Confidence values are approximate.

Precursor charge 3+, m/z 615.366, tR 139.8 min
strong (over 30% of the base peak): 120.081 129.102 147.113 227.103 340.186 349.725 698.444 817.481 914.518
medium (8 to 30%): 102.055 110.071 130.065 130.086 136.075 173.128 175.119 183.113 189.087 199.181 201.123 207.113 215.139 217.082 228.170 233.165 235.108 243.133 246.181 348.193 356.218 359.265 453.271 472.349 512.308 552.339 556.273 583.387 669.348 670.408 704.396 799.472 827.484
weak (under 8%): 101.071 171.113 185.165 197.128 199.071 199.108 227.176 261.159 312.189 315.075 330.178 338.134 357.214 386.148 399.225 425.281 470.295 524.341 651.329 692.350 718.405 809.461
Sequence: VKELISFLSEPEILVK, high
Modifications: none
Formula: C87H146N18O25
Monoisotopic mass: 1843.0707 Da
Matched intensity: 81%
Bonds covered: 12 of 15
Matched peaks: y6 at 698.44, Imm-F at 120.08, y8 at 914.52, y1-H2O at 129.10, y6²⁺ at 349.73, b3-NH3 at 340.19, b7 at 817.48, y1 at 147.11, EP internal at 227.10, b4-NH3 at 453.27, Imm-E at 102.06, IS internal at 201.12, y1-NH3 at 130.09, y3 at 359.27, SF-CO internal at 207.11, SE internal at 217.08, SF internal at 235.11, y4 at 472.35, SE-CO internal at 189.09, y2 at 246.18, PEILV internal at 552.34, y7 at 827.48, EL internal at 243.13, FL-CO internal at 233.17, ISF internal at 348.19, b7-H2O at 799.47, LI-CO internal at 199.18, ELI internal at 356.22, b6 at 670.41, IS-CO internal at 173.13, b2 at 228.17, EL-CO internal at 215.14, IS-H2O internal at 183.11, LI internal at 227.18, b4 at 470.30, FL internal at 261.16, SE-H2O internal at 199.07, EP-CO internal at 199.11, ISF-H2O internal at 330.18, b3 at 357.21

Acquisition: The specimen is from Homo sapiens. Conditions of this sample: strain: primary erythroid progenitor (CFU-E) cells; material: whole cell lysate; clinical group: healthy donor; treatment: unstimulated, growth factor deprived; method: label-free LC-MS/MS, Q Exactive. Digestion: trypsin. Frag. method: HCD.